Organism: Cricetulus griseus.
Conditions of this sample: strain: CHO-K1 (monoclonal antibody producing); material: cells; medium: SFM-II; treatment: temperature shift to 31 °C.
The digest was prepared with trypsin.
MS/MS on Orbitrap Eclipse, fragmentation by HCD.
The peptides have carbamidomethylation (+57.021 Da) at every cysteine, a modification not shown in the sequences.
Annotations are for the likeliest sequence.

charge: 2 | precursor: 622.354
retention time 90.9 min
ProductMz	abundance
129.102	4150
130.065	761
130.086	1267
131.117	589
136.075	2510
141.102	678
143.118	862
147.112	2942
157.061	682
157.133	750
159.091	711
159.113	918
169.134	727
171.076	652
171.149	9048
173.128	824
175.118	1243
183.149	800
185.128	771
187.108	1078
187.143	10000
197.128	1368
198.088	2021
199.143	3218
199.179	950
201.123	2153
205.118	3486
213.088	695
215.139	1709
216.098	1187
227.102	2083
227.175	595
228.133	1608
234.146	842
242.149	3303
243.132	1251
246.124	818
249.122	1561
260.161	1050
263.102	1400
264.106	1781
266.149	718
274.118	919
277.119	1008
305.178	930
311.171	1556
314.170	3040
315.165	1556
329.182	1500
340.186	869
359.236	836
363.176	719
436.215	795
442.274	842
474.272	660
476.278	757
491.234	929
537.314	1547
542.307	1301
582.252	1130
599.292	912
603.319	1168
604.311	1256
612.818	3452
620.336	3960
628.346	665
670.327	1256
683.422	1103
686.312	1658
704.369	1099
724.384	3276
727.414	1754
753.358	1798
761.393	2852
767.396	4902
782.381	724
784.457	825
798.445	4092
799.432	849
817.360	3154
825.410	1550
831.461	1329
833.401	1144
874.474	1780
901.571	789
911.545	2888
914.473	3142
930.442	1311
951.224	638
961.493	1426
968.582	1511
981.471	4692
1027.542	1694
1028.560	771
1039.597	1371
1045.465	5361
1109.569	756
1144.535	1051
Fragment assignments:
imm. W 159.091
y2-H2O 187.108
y2 205.118
y3-H2O 315.165
b4 442.274
b5 628.346
b6 727.414
b7 798.445
b8 911.545
y8-NH3 914.473
b9 1039.597
Candidate sequences:
  KLAEWVAIQSV [highly likely, 85%]
  something unlisted [less likely, 15%]
Modified residues: none
Elemental formula: C58H94N14O16
Share of listed intensity explained: 13%
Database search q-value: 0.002
Protein match: Cytosolic non-specific dipeptidase (Cndp2, G3I692)
Taxon: Cricetulus griseus
Measured neutral mass: 1242.693 Da
Stretches of unproven order: K1-E4, S10-V11